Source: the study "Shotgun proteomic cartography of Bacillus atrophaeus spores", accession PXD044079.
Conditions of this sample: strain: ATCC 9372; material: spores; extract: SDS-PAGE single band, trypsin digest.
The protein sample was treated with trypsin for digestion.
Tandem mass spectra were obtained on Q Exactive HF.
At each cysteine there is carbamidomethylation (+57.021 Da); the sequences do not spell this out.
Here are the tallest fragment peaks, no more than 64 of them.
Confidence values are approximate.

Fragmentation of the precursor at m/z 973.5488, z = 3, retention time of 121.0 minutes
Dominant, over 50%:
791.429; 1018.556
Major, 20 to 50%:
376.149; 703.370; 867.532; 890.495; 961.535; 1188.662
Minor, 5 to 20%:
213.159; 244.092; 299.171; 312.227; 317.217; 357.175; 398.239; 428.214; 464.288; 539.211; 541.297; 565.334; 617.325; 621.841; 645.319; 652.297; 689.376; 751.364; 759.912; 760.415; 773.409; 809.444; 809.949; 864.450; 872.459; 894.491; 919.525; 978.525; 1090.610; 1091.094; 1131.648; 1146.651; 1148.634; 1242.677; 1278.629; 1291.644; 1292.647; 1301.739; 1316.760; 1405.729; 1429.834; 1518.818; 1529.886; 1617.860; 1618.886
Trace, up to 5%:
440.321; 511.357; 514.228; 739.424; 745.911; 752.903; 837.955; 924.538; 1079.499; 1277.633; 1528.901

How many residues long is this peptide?
Its length is 28 residues.

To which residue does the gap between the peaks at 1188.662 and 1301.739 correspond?
Peak-to-peak difference 113.077; matches leucine or isoleucine (L/I), residue mass 113.084.

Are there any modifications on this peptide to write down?
Nope.

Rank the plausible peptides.
KVVLAGGELPYDYLVIGLGAVPETFGIK
Confidence: 99%
Other possibilities: none in contention

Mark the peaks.
213.159 = int(VL) | 244.092 = int(GGE) | 299.171 = int(LAGG) | 312.227 = int(VVL) | 317.217 = y3 | 357.175 = int(GGEL) | 376.149 = int(PYD) | 440.321 = b4 | 464.288 = y4 | 511.357 = b5 | 539.211 = int(PYDY) | 565.334 = y5 | 621.841 = b12 2+ | 645.319 = int(PETFGI) | 652.297 = int(PYDYL) | 703.370 = b13 2+ | 751.364 = int(PYDYLV) | 759.912 = b14 2+ | 760.415 = b14 2+ 13C | 773.409 = y7-H2O | 791.429 = y7 | 809.444 = b15 2+ | 809.949 = b15 2+ 13C | 867.532 = b9 | 890.495 = y8 | 894.491 = b17 2+ | 961.535 = y9 | 1018.556 = y10 | 1131.648 = y11 | 1188.662 = y12 | 1242.677 = b12 | 1301.739 = y13 | 1405.729 = b13 | 1518.818 = b14 | 1617.860 = b15

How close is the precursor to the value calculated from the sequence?
The error is +1.4 ppm relative to the theoretical m/z of 973.5474.

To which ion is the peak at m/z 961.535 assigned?
m/z 961.535 is due to y9, that is, the last 9 residues (AVPETFGIK), charge 1+.